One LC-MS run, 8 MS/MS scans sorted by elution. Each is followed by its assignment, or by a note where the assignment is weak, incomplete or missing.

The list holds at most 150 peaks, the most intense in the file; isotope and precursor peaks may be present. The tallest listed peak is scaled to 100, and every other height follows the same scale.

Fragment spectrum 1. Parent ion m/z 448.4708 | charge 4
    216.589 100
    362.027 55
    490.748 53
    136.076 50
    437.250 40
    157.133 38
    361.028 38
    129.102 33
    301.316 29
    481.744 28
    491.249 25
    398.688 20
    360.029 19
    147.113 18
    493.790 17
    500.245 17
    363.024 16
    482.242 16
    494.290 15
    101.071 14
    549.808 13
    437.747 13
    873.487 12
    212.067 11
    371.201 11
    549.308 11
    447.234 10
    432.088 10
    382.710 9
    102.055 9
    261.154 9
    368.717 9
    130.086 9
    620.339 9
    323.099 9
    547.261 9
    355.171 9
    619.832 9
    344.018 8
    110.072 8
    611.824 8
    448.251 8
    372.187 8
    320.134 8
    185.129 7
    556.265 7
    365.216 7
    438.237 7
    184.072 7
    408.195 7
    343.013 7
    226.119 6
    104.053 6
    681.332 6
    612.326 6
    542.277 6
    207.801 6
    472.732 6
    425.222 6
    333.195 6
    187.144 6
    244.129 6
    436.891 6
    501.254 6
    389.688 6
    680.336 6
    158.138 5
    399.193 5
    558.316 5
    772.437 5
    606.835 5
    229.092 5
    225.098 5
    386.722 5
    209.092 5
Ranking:
1) ALTQRGHESMYQQNK (fairly high)
Modified residues: none; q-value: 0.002; Source protein: Phospholipid phosphatase-related protein type 3 (Plppr3, Q7TPB0)
Peak labels: imm Q at 101.071 | imm E at 102.055 | imm M at 104.053 | imm H at 110.072 | y1-H2O at 129.102 | y1-NH3 at 130.086 | imm Y at 136.076 | y1 at 147.113 | a2 at 157.133 | a2 M+1 at 158.138 | b2 at 185.129 | y2-NH3 at 244.129 | y2 at 261.154 | y3-H2O at 371.201 | y3-NH3 at 372.187 | b7^2 at 382.710 | b9-H2O^2 at 481.744 | b9-H2O^2 M+1 at 482.242 | b9^2 at 490.748 | b9^2 M+1 at 491.249 | y4-NH3 at 500.245 | y4-NH3 M+1 at 501.254 | b10-H2O^2 at 547.261 | b10^2 at 556.265 | y5 at 680.336

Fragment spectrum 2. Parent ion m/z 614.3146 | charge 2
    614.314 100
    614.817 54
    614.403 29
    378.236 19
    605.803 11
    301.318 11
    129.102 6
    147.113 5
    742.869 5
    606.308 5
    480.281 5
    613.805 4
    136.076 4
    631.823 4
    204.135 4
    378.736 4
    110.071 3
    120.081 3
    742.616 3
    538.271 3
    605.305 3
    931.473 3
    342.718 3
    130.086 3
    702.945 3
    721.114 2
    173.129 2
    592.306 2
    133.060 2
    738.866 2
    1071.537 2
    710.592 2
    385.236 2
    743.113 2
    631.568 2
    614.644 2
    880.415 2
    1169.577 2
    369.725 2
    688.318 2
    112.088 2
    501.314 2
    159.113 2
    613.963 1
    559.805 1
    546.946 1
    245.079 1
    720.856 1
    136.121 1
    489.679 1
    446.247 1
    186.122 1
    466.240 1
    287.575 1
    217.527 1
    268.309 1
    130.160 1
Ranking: unassigned

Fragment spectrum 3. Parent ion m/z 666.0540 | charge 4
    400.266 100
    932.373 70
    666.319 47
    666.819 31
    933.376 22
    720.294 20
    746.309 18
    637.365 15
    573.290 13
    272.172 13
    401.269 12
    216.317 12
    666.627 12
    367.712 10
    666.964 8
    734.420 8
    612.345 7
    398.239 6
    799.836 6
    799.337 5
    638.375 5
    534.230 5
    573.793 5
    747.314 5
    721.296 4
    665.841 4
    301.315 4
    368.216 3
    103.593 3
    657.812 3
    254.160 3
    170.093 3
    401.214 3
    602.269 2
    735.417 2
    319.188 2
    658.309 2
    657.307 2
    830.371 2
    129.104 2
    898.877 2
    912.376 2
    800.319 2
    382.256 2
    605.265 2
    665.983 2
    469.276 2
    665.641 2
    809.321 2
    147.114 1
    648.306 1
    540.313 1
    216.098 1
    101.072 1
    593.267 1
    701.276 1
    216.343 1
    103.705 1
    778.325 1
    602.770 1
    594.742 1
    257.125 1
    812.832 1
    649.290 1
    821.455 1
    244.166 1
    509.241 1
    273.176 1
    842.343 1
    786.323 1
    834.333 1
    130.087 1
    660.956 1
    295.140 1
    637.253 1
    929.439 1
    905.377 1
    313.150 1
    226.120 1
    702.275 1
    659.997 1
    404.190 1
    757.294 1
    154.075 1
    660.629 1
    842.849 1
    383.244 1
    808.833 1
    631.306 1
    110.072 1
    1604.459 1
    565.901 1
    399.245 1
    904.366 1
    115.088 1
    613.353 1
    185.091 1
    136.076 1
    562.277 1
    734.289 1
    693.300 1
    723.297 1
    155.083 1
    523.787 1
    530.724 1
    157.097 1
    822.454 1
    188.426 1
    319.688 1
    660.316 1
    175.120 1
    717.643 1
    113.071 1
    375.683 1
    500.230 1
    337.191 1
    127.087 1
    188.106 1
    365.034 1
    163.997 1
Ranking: unassigned

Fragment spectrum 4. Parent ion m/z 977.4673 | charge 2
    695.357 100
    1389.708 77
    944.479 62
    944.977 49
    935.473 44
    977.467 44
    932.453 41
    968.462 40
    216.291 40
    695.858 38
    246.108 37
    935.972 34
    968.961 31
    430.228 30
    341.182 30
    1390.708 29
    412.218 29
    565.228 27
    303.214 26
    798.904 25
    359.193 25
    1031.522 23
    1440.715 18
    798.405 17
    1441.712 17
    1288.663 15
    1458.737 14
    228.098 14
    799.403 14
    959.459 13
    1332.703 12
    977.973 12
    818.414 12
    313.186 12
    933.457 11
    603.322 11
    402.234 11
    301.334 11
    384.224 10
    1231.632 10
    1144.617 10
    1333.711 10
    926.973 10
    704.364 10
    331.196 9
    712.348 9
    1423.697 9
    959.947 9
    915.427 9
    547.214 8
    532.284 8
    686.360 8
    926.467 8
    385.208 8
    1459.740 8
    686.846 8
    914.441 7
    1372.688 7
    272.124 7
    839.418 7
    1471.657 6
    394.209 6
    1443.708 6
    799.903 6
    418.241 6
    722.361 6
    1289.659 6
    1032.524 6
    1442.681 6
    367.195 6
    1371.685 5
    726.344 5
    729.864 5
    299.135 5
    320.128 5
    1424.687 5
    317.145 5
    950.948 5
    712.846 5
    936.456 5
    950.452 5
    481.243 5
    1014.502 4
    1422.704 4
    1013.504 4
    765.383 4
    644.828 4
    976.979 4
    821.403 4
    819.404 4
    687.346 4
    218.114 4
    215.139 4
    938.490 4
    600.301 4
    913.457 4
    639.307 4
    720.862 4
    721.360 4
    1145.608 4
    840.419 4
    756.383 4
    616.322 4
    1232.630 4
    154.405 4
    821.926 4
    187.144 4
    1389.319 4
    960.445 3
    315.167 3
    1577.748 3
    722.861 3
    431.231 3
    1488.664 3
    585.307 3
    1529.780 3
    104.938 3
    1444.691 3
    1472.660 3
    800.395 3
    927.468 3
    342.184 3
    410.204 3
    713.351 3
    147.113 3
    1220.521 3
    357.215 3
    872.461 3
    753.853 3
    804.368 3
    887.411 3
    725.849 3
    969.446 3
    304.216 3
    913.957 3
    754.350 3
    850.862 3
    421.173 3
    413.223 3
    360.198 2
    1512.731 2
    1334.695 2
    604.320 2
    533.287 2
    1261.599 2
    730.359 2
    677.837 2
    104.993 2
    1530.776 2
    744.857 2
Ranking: unknown

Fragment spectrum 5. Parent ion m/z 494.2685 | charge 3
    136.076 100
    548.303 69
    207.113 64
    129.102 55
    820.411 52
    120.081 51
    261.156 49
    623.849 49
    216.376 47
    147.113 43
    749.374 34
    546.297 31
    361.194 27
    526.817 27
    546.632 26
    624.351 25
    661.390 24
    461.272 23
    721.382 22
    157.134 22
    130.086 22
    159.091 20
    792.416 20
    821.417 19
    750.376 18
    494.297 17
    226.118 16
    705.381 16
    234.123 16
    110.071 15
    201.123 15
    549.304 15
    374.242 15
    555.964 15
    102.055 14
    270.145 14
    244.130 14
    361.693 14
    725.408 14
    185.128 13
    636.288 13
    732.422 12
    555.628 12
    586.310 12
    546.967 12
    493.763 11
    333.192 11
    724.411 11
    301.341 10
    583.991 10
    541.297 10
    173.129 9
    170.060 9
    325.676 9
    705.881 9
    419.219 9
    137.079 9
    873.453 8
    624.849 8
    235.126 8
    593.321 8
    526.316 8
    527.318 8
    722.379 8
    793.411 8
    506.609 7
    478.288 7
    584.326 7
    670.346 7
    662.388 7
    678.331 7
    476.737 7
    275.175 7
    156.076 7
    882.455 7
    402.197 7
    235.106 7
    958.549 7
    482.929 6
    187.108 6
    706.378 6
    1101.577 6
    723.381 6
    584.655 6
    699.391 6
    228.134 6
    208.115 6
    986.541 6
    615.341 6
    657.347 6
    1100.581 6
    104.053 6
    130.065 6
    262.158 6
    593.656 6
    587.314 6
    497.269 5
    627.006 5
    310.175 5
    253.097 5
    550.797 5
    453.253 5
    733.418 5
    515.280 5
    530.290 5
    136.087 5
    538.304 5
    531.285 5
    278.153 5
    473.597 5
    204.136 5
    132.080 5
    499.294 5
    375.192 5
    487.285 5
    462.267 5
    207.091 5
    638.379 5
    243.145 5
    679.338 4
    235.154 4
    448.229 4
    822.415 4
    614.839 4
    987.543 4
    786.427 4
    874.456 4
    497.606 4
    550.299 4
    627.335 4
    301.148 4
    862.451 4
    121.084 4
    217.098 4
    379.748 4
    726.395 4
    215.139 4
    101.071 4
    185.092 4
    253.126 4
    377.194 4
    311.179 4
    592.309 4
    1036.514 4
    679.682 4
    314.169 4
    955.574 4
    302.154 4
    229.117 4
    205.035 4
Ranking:
1) AYGRMGLALSSLNK (high)
Modified residues: none; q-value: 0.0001; Source protein: Small glutamine-rich tetratricopeptide repeat-containing protein alpha (Sgta, Q8BJU0)
Peak labels: imm M at 104.053 | y1-H2O at 129.102 | y1-NH3 at 130.086 | imm Y at 136.076 | imm Y M+1 at 137.079 | y1 at 147.113 | int. LA-CO at 157.134 | int. LS-CO at 173.129 | int. LA at 185.128 | int. LS at 201.123 | a2 at 207.113 | a2 M+1 at 208.115 | b2-H2O at 217.098 | int. LN at 228.134 | b2 at 235.106 | y2-H2O at 243.145 | y2-NH3 at 244.130 | y2 at 261.156 | y2 M+1 at 262.158 | int. MGL at 302.154 | y3 at 374.242 | b7^2 at 375.192 | int. YGR at 377.194 | b8-NH3^2 at 402.197 | b4 at 448.229 | y4 at 461.272 | y5-H2O at 530.290 | y5 at 548.303 | y5 M+1 at 549.304 | y12-H2O^2 at 614.839 | y12-NH3^2 at 615.341 | y12^2 at 623.849 | y12^2 M+1 at 624.351 | y12^2 M+2 at 624.849 | b6 at 636.288 | y6 at 661.390 | y6 M+1 at 662.388 | y13^2 at 705.381 | y13^2 M+1 at 705.881 | y13^2 M+2 at 706.378 | a7 at 721.382 | a7 M+1 at 722.379 | a7 M+2 at 723.381 | y7 at 732.422 | b7 at 749.374 | b7 M+1 at 750.376 | a8 at 792.416 | b8 at 820.411 | b8 M+1 at 821.417 | b8 M+2 at 822.415

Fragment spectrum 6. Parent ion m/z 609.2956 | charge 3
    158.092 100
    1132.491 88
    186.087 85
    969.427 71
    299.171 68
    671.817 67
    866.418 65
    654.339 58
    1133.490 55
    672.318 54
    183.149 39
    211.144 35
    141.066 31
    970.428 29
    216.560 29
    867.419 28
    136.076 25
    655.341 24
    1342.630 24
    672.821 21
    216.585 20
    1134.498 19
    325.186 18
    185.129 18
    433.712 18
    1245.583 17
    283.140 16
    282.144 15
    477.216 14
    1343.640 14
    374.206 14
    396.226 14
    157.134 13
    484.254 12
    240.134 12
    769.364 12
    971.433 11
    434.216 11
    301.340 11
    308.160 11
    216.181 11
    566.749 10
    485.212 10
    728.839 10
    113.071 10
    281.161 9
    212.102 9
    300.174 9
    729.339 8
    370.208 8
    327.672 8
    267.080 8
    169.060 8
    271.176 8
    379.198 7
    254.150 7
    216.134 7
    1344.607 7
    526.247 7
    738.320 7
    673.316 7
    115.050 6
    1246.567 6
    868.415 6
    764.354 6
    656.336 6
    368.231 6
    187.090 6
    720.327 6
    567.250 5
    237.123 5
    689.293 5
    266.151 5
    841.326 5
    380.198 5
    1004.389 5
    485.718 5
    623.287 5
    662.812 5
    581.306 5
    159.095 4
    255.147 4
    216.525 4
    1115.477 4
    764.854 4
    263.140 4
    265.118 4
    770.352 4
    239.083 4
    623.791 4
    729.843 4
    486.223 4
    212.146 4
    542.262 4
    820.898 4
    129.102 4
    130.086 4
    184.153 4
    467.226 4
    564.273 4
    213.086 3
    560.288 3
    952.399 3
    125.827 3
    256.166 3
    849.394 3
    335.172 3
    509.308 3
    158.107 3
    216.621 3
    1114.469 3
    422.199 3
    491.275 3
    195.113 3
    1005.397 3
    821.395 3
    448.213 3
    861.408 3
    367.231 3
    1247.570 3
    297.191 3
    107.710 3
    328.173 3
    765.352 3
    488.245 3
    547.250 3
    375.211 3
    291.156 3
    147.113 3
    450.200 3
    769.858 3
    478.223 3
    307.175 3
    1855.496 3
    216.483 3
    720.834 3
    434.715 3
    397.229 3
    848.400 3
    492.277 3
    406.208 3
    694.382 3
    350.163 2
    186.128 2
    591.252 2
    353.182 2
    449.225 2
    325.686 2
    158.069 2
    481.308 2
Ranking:
1) NALANPLYCPDYRMGK (high)
Modified residues: none; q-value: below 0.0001; Source protein: Cytochrome b-c1 complex subunit 2, mitochondrial (Uqcrc2, Q9DB77)
Peak labels: y1-H2O at 129.102 | y1-NH3 at 130.086 | imm Y at 136.076 | y1 at 147.113 | int. AL-CO at 157.134 | a2 at 158.092 | a2 M+1 at 159.095 | b2-NH3 at 169.060 | int. PL-CO at 183.149 | int. PL-CO M+1 at 184.153 | int. AL at 185.129 | b2 at 186.087 | b2 M+1 at 187.090 | int. PL at 211.144 | int. NP at 212.102 | int. PL M+1 at 212.146 | int. PD at 213.086 | int. YC-CO at 239.083 | int. ALA at 256.166 | int. YC at 267.080 | a3 at 271.176 | b3-H2O at 281.161 | b3-NH3 at 282.144 | int. ANP at 283.140 | b3 at 299.171 | b3 M+1 at 300.174 | int. NPL at 325.186 | y5^2 at 327.672 | y5^2 M+1 at 328.173 | y3 at 335.172 | b4-NH3 at 353.182 | b4 at 370.208 | int. PLY at 374.206 | int. PLY M+1 at 375.211 | int. LANP at 396.226 | int. LANP M+1 at 397.229 | y7^2 at 433.712 | y7^2 M+1 at 434.216 | y7^2 M+2 at 434.715 | b5-NH3 at 467.226 | int. PLYC at 477.216 | int. PLYC M+1 at 478.223 | b5 at 484.254 | y8^2 at 485.212 | y8^2 M+1 at 485.718 | y8^2 M+2 at 486.223 | y4 at 491.275 | b6-NH3 at 564.273 | y9^2 at 566.749 | y9^2 M+1 at 567.250 | b6 at 581.306 | y10^2 at 623.287 | y10^2 M+1 at 623.791 | y5 at 654.339 | y5 M+1 at 655.341 | y11-H2O^2 at 662.812 | y11^2 at 671.817 | y11^2 M+1 at 672.318 | y11^2 M+2 at 672.821 | y11^2 M+3 at 673.316 | int. PLYCPD at 689.293 | b7 at 694.382 | y12-NH3^2 at 720.327 | y12-NH3^2 M+1 at 720.834 | y12^2 at 728.839 | y12^2 M+1 at 729.339 | y12^2 M+2 at 729.843 | y13^2 at 764.354 | y13^2 M+1 at 764.854 | y13^2 M+2 at 765.352 | y6 at 769.364 | y14^2 at 820.898 | y14^2 M+1 at 821.395 | y7-H2O at 848.400 | y7-NH3 at 849.394 | y7 at 866.418 | y7 M+1 at 867.419 | y7 M+2 at 868.415 | y8-NH3 at 952.399 | y8 at 969.427 | y8 M+1 at 970.428 | y8 M+2 at 971.433 | y9 at 1132.491 | y9 M+1 at 1133.490 | y9 M+2 at 1134.498 | y10 at 1245.583 | y11 at 1342.630 | y11 M+1 at 1343.640

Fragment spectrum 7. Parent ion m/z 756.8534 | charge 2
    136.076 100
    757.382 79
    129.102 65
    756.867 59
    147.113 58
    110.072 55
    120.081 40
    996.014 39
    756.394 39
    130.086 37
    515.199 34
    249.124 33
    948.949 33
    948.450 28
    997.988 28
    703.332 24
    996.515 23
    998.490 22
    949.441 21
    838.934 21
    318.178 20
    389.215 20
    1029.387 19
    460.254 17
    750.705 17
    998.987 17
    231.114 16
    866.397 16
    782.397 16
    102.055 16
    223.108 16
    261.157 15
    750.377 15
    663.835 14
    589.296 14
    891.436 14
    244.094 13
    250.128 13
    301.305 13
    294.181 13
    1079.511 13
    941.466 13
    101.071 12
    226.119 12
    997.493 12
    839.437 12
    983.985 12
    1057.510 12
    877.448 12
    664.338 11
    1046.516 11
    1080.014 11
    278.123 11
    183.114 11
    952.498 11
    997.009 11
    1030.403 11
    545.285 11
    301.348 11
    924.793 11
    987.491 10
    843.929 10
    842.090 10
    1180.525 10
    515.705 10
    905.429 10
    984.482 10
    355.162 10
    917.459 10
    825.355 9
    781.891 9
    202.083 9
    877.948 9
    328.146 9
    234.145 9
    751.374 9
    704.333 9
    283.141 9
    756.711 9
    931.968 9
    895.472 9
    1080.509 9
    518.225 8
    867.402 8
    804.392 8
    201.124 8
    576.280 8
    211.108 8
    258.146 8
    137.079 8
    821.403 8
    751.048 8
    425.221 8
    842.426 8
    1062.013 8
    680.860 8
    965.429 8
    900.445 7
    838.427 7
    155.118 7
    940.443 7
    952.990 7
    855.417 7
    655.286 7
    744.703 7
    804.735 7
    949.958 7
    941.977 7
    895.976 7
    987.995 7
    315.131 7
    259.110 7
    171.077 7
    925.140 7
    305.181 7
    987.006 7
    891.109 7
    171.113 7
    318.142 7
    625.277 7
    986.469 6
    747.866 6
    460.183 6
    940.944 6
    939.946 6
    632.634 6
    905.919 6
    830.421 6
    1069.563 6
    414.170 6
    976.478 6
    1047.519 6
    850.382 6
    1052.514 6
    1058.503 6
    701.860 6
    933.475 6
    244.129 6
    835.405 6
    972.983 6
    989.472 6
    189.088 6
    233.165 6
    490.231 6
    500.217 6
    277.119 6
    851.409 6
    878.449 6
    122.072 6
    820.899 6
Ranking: not identified

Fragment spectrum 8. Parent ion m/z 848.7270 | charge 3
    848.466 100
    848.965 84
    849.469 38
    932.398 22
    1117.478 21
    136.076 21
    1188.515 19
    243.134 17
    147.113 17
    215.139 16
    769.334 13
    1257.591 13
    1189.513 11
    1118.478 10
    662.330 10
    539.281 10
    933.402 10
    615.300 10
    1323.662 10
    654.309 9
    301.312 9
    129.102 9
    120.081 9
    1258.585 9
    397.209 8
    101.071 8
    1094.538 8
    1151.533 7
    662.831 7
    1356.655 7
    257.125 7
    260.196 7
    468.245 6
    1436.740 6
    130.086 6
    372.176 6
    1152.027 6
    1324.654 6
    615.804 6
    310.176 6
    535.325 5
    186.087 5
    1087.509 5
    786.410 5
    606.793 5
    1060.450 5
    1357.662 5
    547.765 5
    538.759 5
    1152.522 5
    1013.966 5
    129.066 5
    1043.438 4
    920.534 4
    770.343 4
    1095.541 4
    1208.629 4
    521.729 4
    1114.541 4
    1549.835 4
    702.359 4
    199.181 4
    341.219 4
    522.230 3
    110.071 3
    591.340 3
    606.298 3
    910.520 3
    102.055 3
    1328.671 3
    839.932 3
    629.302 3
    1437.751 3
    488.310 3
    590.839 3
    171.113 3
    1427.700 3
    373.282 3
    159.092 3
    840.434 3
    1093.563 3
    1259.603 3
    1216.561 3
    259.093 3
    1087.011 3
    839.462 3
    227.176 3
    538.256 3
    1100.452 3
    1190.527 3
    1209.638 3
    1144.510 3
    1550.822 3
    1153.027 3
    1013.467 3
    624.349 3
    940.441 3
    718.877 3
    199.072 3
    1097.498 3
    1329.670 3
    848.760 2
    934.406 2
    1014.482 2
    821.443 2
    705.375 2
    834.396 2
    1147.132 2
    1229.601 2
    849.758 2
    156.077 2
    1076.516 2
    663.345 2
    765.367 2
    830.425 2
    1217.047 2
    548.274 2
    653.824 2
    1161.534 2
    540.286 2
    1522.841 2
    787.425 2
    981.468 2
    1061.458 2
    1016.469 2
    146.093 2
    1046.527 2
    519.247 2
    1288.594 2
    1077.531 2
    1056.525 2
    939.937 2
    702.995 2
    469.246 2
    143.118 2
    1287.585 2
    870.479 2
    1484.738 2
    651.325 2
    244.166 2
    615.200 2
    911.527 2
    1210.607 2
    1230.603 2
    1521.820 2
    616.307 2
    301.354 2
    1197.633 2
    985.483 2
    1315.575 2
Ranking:
1) LEEFFARNSYVAGQYDDAASYK (high)
Modified residues: none; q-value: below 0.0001; Source protein: Glucose-6-phosphate 1-dehydrogenase X (G6pdx, Q00612)
Peak labels: imm Q at 101.071 | imm E at 102.055 | imm F at 120.081 | int. AG at 129.066 | y1-H2O at 129.102 | y1-NH3 at 130.086 | imm Y at 136.076 | int. VA-CO at 143.118 | y1 at 147.113 | int. VA at 171.113 | int. GQ at 186.087 | a2 at 215.139 | b2 at 243.134 | int. AGQ at 257.125 | int. EE at 259.093 | y2 at 310.176 | b3 at 372.176 | y3 at 397.209 | y4 at 468.245 | y4 M+1 at 469.246 | b4 at 519.247 | y9-H2O^2 at 521.729 | y9-H2O^2 M+1 at 522.230 | b9-H2O^2 at 538.759 | y5 at 539.281 | y5 M+1 at 540.286 | b9^2 at 547.765 | b10^2 at 629.302 | y6 at 654.309 | y7 at 769.334 | y7 M+1 at 770.343 | y8 at 932.398 | y8 M+1 at 933.402 | y8 M+2 at 934.406 | y17^2 at 939.937 | y17^2 M+1 at 940.441 | y18^2 at 1013.467 | y18^2 M+1 at 1013.966 | y9-NH3 at 1043.438 | y9 at 1060.450 | y9 M+1 at 1061.458 | b9-H2O at 1076.516 | y19^2 at 1087.011 | y19^2 M+1 at 1087.509 | y10-NH3 at 1100.452 | y10 at 1117.478 | y10 M+1 at 1118.478 | y20^2 at 1151.533 | y20^2 M+1 at 1152.027 | y20^2 M+2 at 1152.522 | y20^2 M+3 at 1153.027 | y11 at 1188.515 | y11 M+1 at 1189.513 | y11 M+2 at 1190.527 | a10 at 1229.601 | a10 M+1 at 1230.603 | b10 at 1257.591 | b10 M+1 at 1258.585 | y12 at 1287.585 | y12 M+1 at 1288.594 | a11 at 1328.671 | a11 M+1 at 1329.670 | b11 at 1356.655 | b11 M+1 at 1357.662 | b12 at 1427.700
Probably mixed in: LLSSDRNPPIDDLIK, 2+, precursor 848.47. Ions: b2 at 227.176 | y2 at 260.196 | y3 at 373.282 | y4 at 488.310 | b7 at 786.410 | y8 at 910.520 | b11 at 1208.629 | b13 at 1436.740

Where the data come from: Sample species: Mus musculus. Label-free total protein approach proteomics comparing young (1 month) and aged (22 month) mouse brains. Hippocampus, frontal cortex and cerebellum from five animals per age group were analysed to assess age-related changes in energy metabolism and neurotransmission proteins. Enzyme used for proteolysis: trypsin. Acquisition: HCD on Q Exactive HF.